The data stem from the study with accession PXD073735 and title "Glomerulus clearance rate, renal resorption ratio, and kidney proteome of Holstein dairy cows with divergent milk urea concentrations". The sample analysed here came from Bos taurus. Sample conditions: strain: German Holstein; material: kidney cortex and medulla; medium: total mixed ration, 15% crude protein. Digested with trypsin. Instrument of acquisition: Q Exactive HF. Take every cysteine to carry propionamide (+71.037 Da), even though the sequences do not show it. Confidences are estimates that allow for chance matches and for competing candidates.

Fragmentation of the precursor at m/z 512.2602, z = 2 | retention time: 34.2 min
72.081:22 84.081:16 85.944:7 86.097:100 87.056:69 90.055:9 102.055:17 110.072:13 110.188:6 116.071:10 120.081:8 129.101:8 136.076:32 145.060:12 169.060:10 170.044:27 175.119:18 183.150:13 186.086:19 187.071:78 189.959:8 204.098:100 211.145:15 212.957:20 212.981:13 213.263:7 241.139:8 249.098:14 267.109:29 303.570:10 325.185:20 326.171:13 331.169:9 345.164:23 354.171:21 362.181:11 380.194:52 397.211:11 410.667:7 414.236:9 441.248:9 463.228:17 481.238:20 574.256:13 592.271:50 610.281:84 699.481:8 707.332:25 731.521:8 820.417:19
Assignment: EHLTEPLNA, probability 0.99
Modifications: none | Precursor error: +2.5 ppm | Explained intensity: 73% | Backbone bonds with an ion: 7 of 8 | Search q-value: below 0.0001 | Protein match: CKLF like MARVEL transmembrane domain containing 6 (CMTM6, F1N680) | Residues: 174-182
Identified fragments:
72.081 22 ?
84.081 16 ?
85.944 7 ?
86.097 100 immonium L/I
87.056 69 immonium N
90.055 9 y1
102.055 17 a1
110.072 13 immonium H
110.188 6 ?
116.071 10 ?
120.081 8 ?
129.101 8 ?
136.076 32 ?
145.060 12 ?
169.060 10 ?
170.044 27 ?
175.119 18 ?
183.150 13 int PL-CO
186.086 19 y2-H2O
187.071 78 y2-NH3
189.959 8 ?
204.098 100 y2
211.145 15 int PL
212.957 20 ?
212.981 13 ?
213.263 7 ?
241.139 8 ?
249.098 14 b2-H2O
267.109 29 b2
303.570 10 ?
325.185 20 int PLN
326.171 13 ?
331.169 9 ?
345.164 23 b6-H2O++
354.171 21 b6++
362.181 11 b3-H2O
380.194 52 b3
397.211 11 y4-NH3
410.667 7 ?
414.236 9 y4
441.248 9 ?
463.228 17 b4-H2O
481.238 20 b4
574.256 13 ?
592.271 50 b5-H2O
610.281 84 b5
699.481 8 ?
707.332 25 b6
731.521 8 ?
820.417 19 b7